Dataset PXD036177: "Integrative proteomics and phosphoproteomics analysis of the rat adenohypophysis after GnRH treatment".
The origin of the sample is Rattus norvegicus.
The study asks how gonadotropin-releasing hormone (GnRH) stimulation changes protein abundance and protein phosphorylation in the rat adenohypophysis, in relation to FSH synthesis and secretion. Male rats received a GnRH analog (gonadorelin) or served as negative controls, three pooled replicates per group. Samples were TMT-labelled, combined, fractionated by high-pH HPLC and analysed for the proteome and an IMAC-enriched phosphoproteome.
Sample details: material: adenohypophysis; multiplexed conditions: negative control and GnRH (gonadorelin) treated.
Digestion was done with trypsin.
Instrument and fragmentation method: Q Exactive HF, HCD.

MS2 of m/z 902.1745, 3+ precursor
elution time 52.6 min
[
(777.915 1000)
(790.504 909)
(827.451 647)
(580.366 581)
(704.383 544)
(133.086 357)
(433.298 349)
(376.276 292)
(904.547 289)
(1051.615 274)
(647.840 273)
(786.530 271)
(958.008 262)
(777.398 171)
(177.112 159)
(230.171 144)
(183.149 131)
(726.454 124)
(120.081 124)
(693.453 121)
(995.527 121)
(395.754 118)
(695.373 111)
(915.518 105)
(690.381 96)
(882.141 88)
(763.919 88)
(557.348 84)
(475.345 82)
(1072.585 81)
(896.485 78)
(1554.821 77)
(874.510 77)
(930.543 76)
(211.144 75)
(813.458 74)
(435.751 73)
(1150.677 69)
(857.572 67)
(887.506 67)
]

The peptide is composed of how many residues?
Peptide length = 18 residues.

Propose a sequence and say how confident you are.
(tmt)-DK(tmt)ETGMSSLFVFNPIFGK(tmt)
Match confidence: almost certain

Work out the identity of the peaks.
120.08 (immonium F); 183.15 (int PI-CO); 211.14 (int PI); 230.17 (intact tag); 376.28 (y1); 395.75 (y5²⁺); 433.30 (y2); 580.37 (y3); 647.84 (b8²⁺); 693.45 (y4); 695.37 (b9-H2O²⁺); 704.38 (b9²⁺); 777.92 (b10²⁺); 790.50 (y5); 827.45 (b11²⁺); 904.55 (y6); 915.52 (b4-NH3); 958.01 (b13²⁺); 1051.62 (y7); 1150.68 (y8); 1554.82 (b10)

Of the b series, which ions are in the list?
b8, b9, b10, b11 and b13.

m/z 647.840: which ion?
Ion b8²⁺ is the peak at m/z 647.840: the first 8 residues (DKETGMSS), charge 2+.

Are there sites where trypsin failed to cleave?
The count is 1, after K2.